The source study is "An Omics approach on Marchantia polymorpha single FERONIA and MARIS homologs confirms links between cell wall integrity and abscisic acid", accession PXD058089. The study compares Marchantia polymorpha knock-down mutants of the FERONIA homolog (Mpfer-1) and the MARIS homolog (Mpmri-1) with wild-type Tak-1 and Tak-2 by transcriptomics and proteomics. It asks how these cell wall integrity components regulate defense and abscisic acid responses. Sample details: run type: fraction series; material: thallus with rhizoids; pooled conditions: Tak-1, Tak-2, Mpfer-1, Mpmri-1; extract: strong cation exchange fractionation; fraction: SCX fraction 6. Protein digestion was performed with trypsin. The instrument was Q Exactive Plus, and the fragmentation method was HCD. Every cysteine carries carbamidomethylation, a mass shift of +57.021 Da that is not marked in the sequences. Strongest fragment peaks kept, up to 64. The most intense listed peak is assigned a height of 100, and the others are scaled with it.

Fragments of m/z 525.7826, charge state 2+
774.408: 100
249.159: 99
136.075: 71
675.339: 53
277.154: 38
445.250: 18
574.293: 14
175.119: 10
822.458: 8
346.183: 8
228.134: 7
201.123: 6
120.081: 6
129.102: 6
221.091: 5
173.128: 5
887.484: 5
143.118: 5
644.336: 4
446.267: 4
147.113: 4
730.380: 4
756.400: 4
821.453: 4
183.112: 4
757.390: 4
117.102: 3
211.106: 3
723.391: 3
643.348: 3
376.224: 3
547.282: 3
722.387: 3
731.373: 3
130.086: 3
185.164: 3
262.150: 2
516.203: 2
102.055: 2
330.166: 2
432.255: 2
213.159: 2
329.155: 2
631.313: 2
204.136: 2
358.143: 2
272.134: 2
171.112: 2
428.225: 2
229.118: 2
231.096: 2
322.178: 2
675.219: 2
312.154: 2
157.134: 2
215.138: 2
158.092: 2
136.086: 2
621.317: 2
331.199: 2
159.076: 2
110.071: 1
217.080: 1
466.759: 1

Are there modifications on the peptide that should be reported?
No, none.

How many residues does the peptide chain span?
Residue count: 9.

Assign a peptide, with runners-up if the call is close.
  YIVTEVGNR (0.99)

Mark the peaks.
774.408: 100 y7
249.159: 99 a2
136.075: 71 imm(Y)
675.339: 53 y6
277.154: 38 b2
445.250: 18 y4
574.293: 14 y5
175.119: 10 y1
822.458: 8 none
346.183: 8 y3
228.134: 7 none
201.123: 6 int. VT
120.081: 6 none
129.102: 6 none
221.091: 5 none
173.128: 5 int. VT-CO
887.484: 5 y8
143.118: 5 none
644.336: 4 none
446.267: 4 none
147.113: 4 none
730.380: 4 none
756.400: 4 y7-H2O
821.453: 4 none
183.112: 4 int. VT-H2O
757.390: 4 none
117.102: 3 none
211.106: 3 int. EV-H2O
723.391: 3 none
643.348: 3 none
376.224: 3 b3
547.282: 3 none
722.387: 3 none
731.373: 3 none
130.086: 3 none
185.164: 3 int. IV-CO
262.150: 2 none
516.203: 2 none
102.055: 2 imm(E)
330.166: 2 int. VTE
432.255: 2 none
213.159: 2 int. IV
329.155: 2 y3-NH3
631.313: 2 none
204.136: 2 none
358.143: 2 none
272.134: 2 y2-NH3
171.112: 2 none
428.225: 2 y4-NH3
229.118: 2 int. EV
231.096: 2 int. TE
322.178: 2 none
675.219: 2 none
312.154: 2 int. VTE-H2O
157.134: 2 none
215.138: 2 none
158.092: 2 y1-NH3
136.086: 2 none
621.317: 2 none
331.199: 2 none
159.076: 2 none
110.071: 1 none
217.080: 1 none
466.759: 1 none